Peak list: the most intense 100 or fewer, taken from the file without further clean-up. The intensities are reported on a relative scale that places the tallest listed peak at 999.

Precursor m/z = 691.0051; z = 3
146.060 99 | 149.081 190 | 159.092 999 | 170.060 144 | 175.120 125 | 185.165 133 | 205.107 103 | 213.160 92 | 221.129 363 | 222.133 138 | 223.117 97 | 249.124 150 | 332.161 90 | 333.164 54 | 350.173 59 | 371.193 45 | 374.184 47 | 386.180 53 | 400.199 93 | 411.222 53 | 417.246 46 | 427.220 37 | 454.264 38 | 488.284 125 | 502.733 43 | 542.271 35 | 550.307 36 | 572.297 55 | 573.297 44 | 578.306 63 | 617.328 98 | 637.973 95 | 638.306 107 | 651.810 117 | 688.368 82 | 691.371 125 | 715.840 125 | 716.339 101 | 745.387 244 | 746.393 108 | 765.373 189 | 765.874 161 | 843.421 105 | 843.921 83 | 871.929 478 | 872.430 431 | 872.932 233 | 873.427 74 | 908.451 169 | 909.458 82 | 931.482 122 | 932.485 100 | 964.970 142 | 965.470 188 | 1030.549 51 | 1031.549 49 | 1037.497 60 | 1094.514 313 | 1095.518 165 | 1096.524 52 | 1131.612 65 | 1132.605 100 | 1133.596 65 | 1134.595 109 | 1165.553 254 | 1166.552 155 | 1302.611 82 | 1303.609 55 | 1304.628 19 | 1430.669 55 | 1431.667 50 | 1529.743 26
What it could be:
- AAWGK(+27.99)VGGHAAEYGAEALER | 0.90
PTMs: formylation on K5
Taxon: Bos taurus
Observed mass: 2069.993 Da
Residues whose order the peaks leave open: G7-A11, L18-E19
Fragment matches: y1+ = 175.120, y3+ = 417.246, y4+ = 488.284, y5+ = 617.328, y6+ = 688.368, y7+ = 745.387, y8+ = 908.451, y9+ = 1037.497, y14+ = 1430.669, y14++ = 715.840, y15+ = 1529.743, y15++ = 765.373, y16++ = 843.421, y17++ = 871.929, y18++ = 964.970, b4+ = 386.180, b5+ = 542.271, WGK(+27.99) internal = 400.199, W immonium = 159.092, y14++ M+1 = 716.339, y7+ M+1 = 746.393, y15++ M+1 = 765.874, y16++ M+1 = 843.921, y17++ M+1 = 872.430, y17++ M+2 = 872.932, y17++ M+3 = 873.427, y8+ M+1 = 909.458, y18++ M+1 = 965.470, y14+ M+1 = 1431.667

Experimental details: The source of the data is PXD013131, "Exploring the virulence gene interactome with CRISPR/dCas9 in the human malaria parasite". The sample originates from Plasmodium falciparum 3D7. The study identifies proteins associated with var virulence gene regulatory elements in Plasmodium falciparum by targeting a tagged, catalytically inactive Cas9 to var promoters or introns, cross-linking, and immunoprecipitating chromatin for label-free proteomics. A non-targeted dCas9 strain served as background control, with replicate immunoprecipitations per strain. Sample details: strain: 3D7. The digest was prepared with trypsin. The instrument was Q Exactive HF-X, and the fragmentation method was HCD.